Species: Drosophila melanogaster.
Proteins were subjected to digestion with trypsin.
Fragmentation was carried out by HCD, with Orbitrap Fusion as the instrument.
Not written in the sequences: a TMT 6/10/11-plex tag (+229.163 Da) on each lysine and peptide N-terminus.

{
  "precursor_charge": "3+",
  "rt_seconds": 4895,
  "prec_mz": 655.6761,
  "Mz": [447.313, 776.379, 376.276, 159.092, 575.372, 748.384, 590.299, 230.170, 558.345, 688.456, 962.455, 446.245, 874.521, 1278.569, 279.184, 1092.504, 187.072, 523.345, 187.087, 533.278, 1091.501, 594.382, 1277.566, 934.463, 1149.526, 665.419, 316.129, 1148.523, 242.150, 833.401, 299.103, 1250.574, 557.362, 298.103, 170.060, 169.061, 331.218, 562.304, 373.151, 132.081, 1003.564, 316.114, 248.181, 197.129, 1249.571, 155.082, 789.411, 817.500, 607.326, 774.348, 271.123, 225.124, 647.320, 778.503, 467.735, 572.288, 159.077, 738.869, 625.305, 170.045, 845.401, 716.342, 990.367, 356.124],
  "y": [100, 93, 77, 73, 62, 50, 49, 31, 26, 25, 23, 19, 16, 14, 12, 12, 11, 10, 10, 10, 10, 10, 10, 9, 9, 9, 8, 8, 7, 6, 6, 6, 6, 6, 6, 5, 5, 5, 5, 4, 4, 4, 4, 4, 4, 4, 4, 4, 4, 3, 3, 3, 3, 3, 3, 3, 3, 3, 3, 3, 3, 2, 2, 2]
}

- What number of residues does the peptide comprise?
  Residues: 13.

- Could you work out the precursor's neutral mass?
  It comes to 1964.006 Da, via (m/z − 1.00728) × 3.

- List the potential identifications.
  TDSGWWEGELQAK [0.99]

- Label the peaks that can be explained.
  159.077 internal EG-CO, 159.092 imm. W, 169.061 internal EG-H2O, 187.072 internal EG, 230.170 intact tag, 242.150 internal LQ, 298.103 internal EGE-H2O, 316.114 internal EGE, 316.129 internal WE, 331.218 b1, 373.151 internal WEG, 376.276 y1, 446.245 b2, 447.313 y2, 533.278 b3, 557.362 y3-H2O, 558.345 y3-NH3, 562.304 a4, 572.288 b4-H2O, 575.372 y3, 590.299 b4, 688.456 y4, 748.384 a5, 776.379 b5, 817.500 y5, 874.521 y6, 934.463 a6, 962.455 b6, 1003.564 y7, 1091.501 b7, 1092.504 b7 iso1, 1148.523 b8, 1149.526 b8 iso1, 1249.571 a9, 1277.566 b9, 1278.569 b9 iso1

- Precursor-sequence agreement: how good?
  Compared with the calculated m/z (655.6755), the error amounts to +1.0 ppm.

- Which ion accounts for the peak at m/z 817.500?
  The peak at m/z 817.500 comes from y5, that is, the last 5 residues (ELQAK), charge 1+.

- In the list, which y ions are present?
  y1, y2, y3, y4, y5, y6 and y7.